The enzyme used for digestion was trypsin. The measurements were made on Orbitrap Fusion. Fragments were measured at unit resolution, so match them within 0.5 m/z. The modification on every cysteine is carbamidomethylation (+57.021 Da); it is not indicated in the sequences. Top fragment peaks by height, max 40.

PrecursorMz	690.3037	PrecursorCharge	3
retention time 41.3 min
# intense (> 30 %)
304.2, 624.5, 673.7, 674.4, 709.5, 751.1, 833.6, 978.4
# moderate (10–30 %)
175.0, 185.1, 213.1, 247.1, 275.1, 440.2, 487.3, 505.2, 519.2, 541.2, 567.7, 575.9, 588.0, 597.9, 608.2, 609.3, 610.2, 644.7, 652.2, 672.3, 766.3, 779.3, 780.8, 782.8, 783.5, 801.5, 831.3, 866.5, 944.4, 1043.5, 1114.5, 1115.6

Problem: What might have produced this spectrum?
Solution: (-17.03)-QYETM(+15.99)AVLRPDMSEDER (0.99)

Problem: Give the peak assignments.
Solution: {"y1": 175.0, "a2": 247.1, "b2": 275.1, "y2": 304.2, "b4": 505.2, "y9++": 567.7, "y10++": 624.5, "b5": 652.2, "y11++": 673.7, "y12++": 709.5, "y6": 766.3, "y13++": 782.8, "y14++": 833.6, "y8": 978.4}

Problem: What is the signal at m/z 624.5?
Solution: The ion y10++ gives the peak at m/z 624.5; it corresponds to the last 10 residues (LRPDMSEDER), charge 2+.

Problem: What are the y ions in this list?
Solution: y1, y2, y6, y8, y9, y10, y11, y12, y13 and y14.

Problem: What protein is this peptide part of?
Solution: Small ribosomal subunit protein bS6c (RPS6, Q8VY91), residues 102 to 118 (shared; other genes: 1).